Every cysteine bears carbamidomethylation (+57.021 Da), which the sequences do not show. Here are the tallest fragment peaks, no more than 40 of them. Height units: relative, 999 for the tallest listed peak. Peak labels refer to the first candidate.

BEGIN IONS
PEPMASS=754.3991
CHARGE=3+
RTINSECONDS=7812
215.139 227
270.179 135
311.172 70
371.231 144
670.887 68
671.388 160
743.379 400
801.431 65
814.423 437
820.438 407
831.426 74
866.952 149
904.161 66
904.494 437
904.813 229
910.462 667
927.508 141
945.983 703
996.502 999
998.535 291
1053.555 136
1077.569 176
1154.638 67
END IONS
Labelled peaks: 743.379 y7; 814.423 y8; 927.508 y9; 998.535 y10; 1154.638 y12; 831.426 y17 2+; 866.952 y18 2+; 910.462 y19 2+; 945.983 y20 2+; 996.502 y21 2+; 270.179 b3; 371.231 b4; 215.139 int. IT
ID: GVITASAGNHAQGVALAAAHLGM[+15.9949]K (more likely than not, 70%); else GVITASAGNHAQGVALAASHLGMK (less likely, 20%)
Measured neutral mass: 2260.175 Da

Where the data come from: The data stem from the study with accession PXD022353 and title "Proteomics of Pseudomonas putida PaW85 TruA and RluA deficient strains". The sample derives from Pseudomonas putida KT2440. Sample conditions: strain: PaW85 (KT2440 isogenic); material: whole cells; genotype: truA deletion; medium: M9 glucose + casamino acids; time: mid-log phase. The digesting enzyme was trypsin. The measurements were made on LTQ Orbitrap XL.